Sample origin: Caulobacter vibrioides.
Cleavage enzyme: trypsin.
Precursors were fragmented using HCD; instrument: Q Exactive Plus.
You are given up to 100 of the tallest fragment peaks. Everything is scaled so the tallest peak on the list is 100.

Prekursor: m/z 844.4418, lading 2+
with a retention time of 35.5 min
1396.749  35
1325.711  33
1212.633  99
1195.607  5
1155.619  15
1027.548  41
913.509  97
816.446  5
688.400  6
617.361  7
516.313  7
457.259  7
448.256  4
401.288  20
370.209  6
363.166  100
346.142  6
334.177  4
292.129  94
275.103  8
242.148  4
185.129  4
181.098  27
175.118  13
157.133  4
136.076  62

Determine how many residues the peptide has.
15 amino acid residues.

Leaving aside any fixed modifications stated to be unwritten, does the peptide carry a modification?
None.

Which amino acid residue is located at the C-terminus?
It is arginine (R).

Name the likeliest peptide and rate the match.
YQAIGQNPQATDLIR
Est. probability: 0.99

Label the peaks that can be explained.
363.166 -> b3+; 1212.633 -> y11+; 913.509 -> y8+; 292.129 -> b2+; 136.076 -> imm(Y); 1027.548 -> y9+; 1396.749 -> y13+; 1325.711 -> y12+; 401.288 -> y3+; 1155.619 -> y10+; 175.118 -> y1+; 275.103 -> b2-NH3+; 457.259 -> y8++; 617.361 -> y5+; 516.313 -> y4+; 370.209 -> QAIG internal; 346.142 -> b3-NH3+; 688.400 -> y6+; 1195.607 -> y11-NH3+; 816.446 -> y7+; 448.256 -> y8-H2O++; 185.129 -> AI internal; 157.133 -> AI-CO internal; 242.148 -> AIG internal

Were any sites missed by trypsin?
Missed cleavages: none.

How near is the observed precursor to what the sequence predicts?
The calculated m/z comes out at 844.4417, for an error of +0.1 ppm.